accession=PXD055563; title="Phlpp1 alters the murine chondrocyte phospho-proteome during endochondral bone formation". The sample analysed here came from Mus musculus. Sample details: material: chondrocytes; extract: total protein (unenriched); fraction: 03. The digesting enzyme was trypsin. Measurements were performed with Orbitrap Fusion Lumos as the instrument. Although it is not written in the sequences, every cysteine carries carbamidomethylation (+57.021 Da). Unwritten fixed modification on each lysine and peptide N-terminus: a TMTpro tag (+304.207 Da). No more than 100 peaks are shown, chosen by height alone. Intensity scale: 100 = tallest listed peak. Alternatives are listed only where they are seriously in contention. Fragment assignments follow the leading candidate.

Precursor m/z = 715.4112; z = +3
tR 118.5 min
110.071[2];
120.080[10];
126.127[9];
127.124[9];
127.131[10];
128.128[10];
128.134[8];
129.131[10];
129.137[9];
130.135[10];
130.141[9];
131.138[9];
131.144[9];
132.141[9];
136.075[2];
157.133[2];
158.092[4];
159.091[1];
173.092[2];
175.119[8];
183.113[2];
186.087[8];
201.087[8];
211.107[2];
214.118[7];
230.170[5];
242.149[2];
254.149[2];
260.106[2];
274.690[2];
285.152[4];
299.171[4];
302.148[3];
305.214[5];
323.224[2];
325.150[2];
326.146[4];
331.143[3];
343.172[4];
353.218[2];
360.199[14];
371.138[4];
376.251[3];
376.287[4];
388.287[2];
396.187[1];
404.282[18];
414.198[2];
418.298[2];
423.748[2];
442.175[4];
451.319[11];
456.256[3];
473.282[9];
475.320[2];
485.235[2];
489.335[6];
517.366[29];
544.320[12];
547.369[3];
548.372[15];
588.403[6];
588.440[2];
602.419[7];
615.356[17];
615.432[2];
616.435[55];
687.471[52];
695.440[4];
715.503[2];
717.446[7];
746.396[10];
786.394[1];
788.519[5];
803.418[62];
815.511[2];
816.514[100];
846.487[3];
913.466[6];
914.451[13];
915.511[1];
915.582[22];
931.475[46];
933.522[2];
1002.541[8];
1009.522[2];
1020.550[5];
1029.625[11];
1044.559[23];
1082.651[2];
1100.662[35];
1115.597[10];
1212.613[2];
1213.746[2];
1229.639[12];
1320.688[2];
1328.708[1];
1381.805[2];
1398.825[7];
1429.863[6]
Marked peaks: 175.119 y1, 360.199 y3, 473.282 y4, 544.320 y5, 615.356 y6, 746.396 y7, 803.418 y8, 931.475 y9, 1044.559 y10, 1115.597 y11, 1229.639 y12, 1328.708 y13, 404.282 b1, 517.366 b2, 616.435 b3, 687.471 b4, 816.514 b5, 915.582 b6, 1029.625 b7, 1100.662 b8, 1213.746 b9, 1398.825 b11, 158.092 y1-NH3, 343.172 y3-NH3, 456.256 y4-NH3, 786.394 y8-NH3, 914.451 y9-NH3, 1212.613 y12-NH3, 1082.651 b8-H2O, 1381.805 b11-NH3, 376.287 a1, 588.440 a3, 788.519 a5, 173.092 AE-CO internal, 186.087 NA internal, 201.087 AE internal, 214.118 VN internal, 242.149 LQ internal, 260.106 GMA internal, 299.171 NAL internal, 331.143 GMAA internal, 414.198 AEVN internal, 305.214 tag ion, 126.127 tag reporter, 127.124 tag reporter, 127.131 tag reporter, 128.128 tag reporter, 128.134 tag reporter, 129.131 tag reporter, 129.137 tag reporter, 130.135 tag reporter, 130.141 tag reporter, 131.138 tag reporter, 131.144 tag reporter, 132.141 tag reporter
Top hit: VLVAEVNALQGMAAIGQR (near certain)
Error: +0.5 ppm; Explained intensity: 82%; Bonds covered: 16 of 17; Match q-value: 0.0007; Taxon: Mus musculus; Neutral mass: 2143.212 Da; Order not fixed by the main ion series: G16-Q17